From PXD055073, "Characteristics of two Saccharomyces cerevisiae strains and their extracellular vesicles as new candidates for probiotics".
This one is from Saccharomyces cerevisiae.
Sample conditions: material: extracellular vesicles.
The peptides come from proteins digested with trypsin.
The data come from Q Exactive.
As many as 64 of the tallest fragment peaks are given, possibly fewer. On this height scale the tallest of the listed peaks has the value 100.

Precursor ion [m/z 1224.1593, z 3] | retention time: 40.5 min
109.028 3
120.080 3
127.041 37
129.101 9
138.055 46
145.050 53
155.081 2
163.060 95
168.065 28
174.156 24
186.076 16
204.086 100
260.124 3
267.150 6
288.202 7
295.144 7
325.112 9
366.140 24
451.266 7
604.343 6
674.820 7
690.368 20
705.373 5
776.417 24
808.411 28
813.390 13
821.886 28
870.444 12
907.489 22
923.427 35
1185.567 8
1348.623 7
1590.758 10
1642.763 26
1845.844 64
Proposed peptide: FFYSNN(HexNAc2Hex10)GSQFYIR selected as M+1
Reliability: probable, 90%
Intensity explained: 54%
Backbone bonds with an ion: 5 of 12
From protein: 1,3-beta-glucanosyltransferase GAS1 (GAS1, P22146)
Location: 35-47
Organism: Saccharomyces cerevisiae
Observed mass: 3669.456 Da (M+1 peak)
Matched peaks: 288.202 -> y2; 451.266 -> y3; 870.444 -> y7; 1185.567 -> y10; 1348.623 -> y11; 674.820 -> y11²⁺; 295.144 -> b2; 267.150 -> a2; 138.055 -> HexNAc fragment; 168.065 -> HexNAc-2H2O; 186.076 -> HexNAc-H2O; 204.086 -> HexNAc; 366.140 -> HexHexNAc; 821.886 -> Y0²⁺; 923.427 -> Y1²⁺; 1642.763 -> Y0; 1845.844 -> Y1; 120.080 -> F immonium